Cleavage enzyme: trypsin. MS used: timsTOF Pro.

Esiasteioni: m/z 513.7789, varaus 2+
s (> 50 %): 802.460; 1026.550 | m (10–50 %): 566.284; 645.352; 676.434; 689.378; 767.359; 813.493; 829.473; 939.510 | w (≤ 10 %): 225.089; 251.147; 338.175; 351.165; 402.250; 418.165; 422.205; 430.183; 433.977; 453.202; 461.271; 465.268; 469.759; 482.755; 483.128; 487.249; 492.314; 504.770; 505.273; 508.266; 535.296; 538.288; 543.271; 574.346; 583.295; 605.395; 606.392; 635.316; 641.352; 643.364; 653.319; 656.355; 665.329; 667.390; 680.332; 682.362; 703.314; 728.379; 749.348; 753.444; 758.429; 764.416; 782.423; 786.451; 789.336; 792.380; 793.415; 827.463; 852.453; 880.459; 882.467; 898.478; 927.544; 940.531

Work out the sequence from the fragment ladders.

Neutral mass 1025.543 Da (precursor m/z 513.7789, 2+).

For the y series, read from the C-terminus and start from water plus a proton (19.018):
y ion 461.271: +442.253 = an unassigned stretch
y ion 574.346: +113.075 = L/I
y ion 689.378: +115.032 = D
y ion 802.460: +113.082 = L/I
y ion 939.510: +137.050 = H
Step from the last y ion to MH+: 87.04 = S

b-ion series, N-terminus onward, starting at 1.007 (a proton):
b ion 338.175: +337.168 = an unassigned stretch
b ion 453.202: +115.027 = D
b ion 566.284: +113.082 = L/I
b ion 653.319: +87.035 = S
b ion 767.359: +114.040 = N
b ion 880.459: +113.100 = L/I
Last b ion to whole peptide (MH+, less water): 128.08 = K

Match = SHLDLSNIK, mass (calc.) = 1025.551 Da. Telling L from I takes more than these masses.

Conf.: firm
Annotated peaks:
338.18: b3
453.20: b4
461.27: y4
504.77: parent-H2O 2+
505.27: parent-NH3 2+
566.28: b5
574.35: y5
635.32: b6-H2O
653.32: b6
689.38: y6
749.35: b7-H2O
767.36: b7
802.46: y7
852.45: a8
880.46: b8
939.51: y8
1026.55: parent